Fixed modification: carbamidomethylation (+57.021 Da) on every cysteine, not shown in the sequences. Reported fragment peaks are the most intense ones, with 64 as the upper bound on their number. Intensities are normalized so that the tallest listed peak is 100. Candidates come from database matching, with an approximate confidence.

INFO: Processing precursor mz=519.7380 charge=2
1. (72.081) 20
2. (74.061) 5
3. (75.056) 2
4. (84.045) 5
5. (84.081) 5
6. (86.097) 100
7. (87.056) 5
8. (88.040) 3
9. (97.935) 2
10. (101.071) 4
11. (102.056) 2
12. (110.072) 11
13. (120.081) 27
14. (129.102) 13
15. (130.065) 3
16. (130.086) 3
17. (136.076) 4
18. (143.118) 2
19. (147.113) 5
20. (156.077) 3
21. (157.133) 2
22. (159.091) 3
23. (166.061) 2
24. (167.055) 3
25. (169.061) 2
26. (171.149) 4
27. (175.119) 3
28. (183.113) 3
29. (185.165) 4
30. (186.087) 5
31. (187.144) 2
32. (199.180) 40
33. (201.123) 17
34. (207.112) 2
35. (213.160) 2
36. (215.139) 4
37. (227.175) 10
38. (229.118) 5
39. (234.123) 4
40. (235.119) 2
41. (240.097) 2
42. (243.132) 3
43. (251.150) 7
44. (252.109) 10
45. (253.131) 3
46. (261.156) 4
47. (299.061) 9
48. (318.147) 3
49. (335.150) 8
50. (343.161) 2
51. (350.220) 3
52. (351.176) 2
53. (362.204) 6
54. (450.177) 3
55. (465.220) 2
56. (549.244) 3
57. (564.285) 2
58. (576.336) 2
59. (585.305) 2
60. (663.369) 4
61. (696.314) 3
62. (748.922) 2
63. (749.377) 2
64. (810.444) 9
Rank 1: DLNFVDCR
Assignment confidence: secure, 99%
PTMs: only the fixed ones; Mass error: +1.4 ppm; Bond coverage: 6 of 7; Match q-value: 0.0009; Protein: NTF2 domain-containing protein (NEMVEDRAFT_v1g38704, A7RFQ7); Residues: 66-73; Observed mass: 1037.461 Da
Assigned peaks: 72.081 [immonium V], 86.097 [immonium L/I], 87.056 [immonium N], 88.040 [a(1)], 120.081 [immonium F], 175.119 [y(1)], 201.123 [a(2)], 229.118 [b(2)], 335.150 [y(2)], 343.161 [b(3)], 450.177 [y(3)], 549.244 [y(4)], 696.314 [y(5)]

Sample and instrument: The sample was obtained from Nematostella vectensis. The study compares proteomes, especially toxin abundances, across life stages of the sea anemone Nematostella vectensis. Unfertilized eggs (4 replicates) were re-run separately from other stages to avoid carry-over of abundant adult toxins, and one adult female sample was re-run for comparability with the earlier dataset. Proteins were subjected to digestion with trypsin. Spectra were recorded on Q Exactive using HCD fragmentation.